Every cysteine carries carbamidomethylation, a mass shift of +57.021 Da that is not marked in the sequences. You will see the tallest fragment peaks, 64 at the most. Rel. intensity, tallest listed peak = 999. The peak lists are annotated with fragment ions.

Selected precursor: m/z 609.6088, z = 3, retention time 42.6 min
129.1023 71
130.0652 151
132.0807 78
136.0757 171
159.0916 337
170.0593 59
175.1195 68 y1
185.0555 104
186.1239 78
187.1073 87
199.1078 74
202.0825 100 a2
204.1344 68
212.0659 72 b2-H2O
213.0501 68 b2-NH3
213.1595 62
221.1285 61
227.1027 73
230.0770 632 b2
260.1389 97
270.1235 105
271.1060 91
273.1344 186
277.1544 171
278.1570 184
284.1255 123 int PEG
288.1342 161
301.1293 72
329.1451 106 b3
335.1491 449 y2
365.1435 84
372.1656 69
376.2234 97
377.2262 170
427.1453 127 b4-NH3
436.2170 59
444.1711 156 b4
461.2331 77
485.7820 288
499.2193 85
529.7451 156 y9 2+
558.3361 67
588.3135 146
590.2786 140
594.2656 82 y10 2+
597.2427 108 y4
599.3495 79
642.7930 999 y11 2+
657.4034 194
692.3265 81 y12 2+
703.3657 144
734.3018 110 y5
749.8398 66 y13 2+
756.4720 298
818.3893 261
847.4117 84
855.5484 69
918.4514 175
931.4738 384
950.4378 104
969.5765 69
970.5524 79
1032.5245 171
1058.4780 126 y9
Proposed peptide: DNVDVPEGGPIHFDCR
Conf.: near certain, 99%
Modified residues: only the fixed ones
Elemental formula: C77H115N23O27S
Calculated monoisotopic mass: 1825.8053 Da
Precursor error: -0.4 ppm
Intensity explained: 38%
Bond coverage: 10 of 15
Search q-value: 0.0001
Protein match: Titin (PSYICH_LOCUS13344, A0A9P0D1M7)
Residues: 3665-3680
Precursor neutral mass: 1825.805 Da
Order not fixed by the main ion series: D1-N2, G8-I11, F13-D14

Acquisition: Organism(s): Psylliodes chrysocephalus. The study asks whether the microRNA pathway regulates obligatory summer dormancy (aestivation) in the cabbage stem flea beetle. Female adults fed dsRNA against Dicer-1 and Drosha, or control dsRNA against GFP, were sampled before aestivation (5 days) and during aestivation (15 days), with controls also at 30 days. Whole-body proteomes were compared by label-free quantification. Sample details: material: whole body, adult females (pool of 4). Proteolysis was carried out with trypsin. Acquired on Q Exactive with HCD.